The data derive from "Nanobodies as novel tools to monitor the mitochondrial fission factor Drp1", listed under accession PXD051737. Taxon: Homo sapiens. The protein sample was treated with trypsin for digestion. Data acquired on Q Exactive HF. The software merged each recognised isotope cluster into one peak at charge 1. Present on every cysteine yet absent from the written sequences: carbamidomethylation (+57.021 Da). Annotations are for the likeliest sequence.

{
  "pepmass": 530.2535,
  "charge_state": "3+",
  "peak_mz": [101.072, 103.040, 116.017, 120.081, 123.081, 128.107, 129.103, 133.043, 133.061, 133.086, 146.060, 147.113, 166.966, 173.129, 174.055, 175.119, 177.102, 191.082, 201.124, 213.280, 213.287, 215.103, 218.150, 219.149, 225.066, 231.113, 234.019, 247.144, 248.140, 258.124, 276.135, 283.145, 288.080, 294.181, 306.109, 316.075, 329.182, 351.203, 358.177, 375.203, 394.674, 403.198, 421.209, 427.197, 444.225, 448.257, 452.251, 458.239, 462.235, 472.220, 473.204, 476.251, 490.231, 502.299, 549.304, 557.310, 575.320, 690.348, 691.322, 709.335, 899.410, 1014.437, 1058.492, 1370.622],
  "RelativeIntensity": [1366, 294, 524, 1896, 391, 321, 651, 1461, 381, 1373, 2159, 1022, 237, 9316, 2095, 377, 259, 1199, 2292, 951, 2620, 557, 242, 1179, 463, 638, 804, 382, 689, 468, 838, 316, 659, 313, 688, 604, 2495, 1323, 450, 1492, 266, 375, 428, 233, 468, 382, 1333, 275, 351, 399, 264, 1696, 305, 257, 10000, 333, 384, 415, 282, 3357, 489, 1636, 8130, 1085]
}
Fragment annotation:
y(1) +K 147.113
y(2) +F 294.181
y(3) +G 351.203
y(4) +T 452.251
y(5) +P 549.304
y(6) +C 709.335
y(7) +W[+3.9949] 899.410
y(8) +D 1014.437
b(2) +SI 201.124
b(3) +Q 329.182
b(4) +F 476.251
b(5) +V 575.320
b(6) +D 690.348
y(1)-H2O 129.103
y(6)-H2O 691.322
y(11)-H2O 1370.622
b(4)-H2O 458.239
b(5)-H2O 557.310
a(2) 173.129
a(4) 448.257
int. VD 215.103
int. FV-CO 219.149
int. FV 247.144
int. QF-CO 248.140
int. QF 276.135
int. DW[+3.9949] 306.109
int. QFV 375.203
int. PTGF 403.198
int. QFVD 490.231
immonium Q 101.072
immonium F 120.081
immonium C(cam) 133.043
Peptide: SIQFVDW[+3.9949]CPTGFK [0.90]
Modified residues: oxidation to kynurenine on W7 | Error: -0.3 ppm | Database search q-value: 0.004